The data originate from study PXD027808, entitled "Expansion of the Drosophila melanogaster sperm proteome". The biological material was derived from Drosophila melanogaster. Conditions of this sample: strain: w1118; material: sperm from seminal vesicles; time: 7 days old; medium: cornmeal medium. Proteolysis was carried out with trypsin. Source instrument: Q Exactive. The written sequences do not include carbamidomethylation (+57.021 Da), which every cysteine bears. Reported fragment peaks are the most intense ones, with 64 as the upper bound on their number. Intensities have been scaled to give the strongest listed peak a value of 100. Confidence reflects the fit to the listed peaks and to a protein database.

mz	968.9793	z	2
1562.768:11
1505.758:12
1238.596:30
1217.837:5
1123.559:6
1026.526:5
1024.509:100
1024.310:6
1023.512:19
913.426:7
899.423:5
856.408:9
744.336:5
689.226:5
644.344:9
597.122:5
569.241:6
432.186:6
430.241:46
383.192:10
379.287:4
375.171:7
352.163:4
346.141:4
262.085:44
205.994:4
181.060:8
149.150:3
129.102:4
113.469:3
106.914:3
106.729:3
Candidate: NM(ox)IGPGIDVPAPDVN(deam)TGPR
Certainty: very high, 99%
Modified residues: oxidation on M2 and deamidation on N15 | Chemical formula: C82H133N23O29S | Precursor error: +4.1 ppm | Share of listed intensity explained: 75% | Backbone bonds with an ion: 9 of 18 | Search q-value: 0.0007 | Protein match: Glutamate dehydrogenase (bb8, Q9VCN3) | Protein positions: 192-210 | Stretches of unproven order: N1-M2, P5-I7, P10-A11, P12-D13, V14-N15, T16-R19
Explained peaks: b2 at 262.085; b3 at 375.171; PGID internal at 383.192; y4 at 430.241; b4 at 432.186; b6-NH3 at 569.241; y6 at 644.344; y8 at 856.408; y10 at 1024.509; y11 at 1123.559; y12 at 1238.596; y15 at 1505.758; y16 at 1562.768